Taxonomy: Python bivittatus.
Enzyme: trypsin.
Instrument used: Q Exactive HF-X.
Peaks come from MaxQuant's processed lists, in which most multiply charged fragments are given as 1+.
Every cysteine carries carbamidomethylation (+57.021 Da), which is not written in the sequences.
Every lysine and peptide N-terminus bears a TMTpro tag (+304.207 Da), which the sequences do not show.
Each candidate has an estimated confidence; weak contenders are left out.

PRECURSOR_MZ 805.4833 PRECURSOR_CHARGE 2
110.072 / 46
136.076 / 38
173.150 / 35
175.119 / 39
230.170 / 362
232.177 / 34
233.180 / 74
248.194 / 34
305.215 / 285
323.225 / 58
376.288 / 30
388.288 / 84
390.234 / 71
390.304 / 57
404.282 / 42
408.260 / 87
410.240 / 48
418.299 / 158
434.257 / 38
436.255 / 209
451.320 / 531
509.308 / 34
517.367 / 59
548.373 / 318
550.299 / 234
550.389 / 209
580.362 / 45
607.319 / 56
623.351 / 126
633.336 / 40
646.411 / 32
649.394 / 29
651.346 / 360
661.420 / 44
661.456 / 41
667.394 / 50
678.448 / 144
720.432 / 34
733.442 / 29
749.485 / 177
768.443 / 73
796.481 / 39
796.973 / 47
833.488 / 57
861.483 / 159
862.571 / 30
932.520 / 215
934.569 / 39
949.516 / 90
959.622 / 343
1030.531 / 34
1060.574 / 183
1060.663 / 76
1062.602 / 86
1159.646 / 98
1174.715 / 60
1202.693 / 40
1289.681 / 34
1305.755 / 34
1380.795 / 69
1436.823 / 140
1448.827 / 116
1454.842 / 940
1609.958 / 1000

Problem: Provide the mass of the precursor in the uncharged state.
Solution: Taking the proton mass 1.00728 off the m/z and then multiplying by 2 gives 1608.952 Da.

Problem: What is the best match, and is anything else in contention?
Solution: {"IVESSELPK": "99%"}

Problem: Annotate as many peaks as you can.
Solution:
* 305.215 = cleaved tag
* 390.304 = a1
* 418.299 = b1
* 451.320 = y1
* 517.367 = b2
* 548.373 = y2
* 646.411 = b3
* 661.456 = y3
* 733.442 = b4
* 796.481 = precursor-H2O 2+
* 796.973 = precursor-NH3 2+
* 949.516 = b6
* 1062.602 = b7
* 1159.646 = b8
* 1609.958 = precursor

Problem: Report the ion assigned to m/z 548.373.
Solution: The annotation at m/z 548.373 is y2, which stands for the last 2 residues (PK), charge 1+.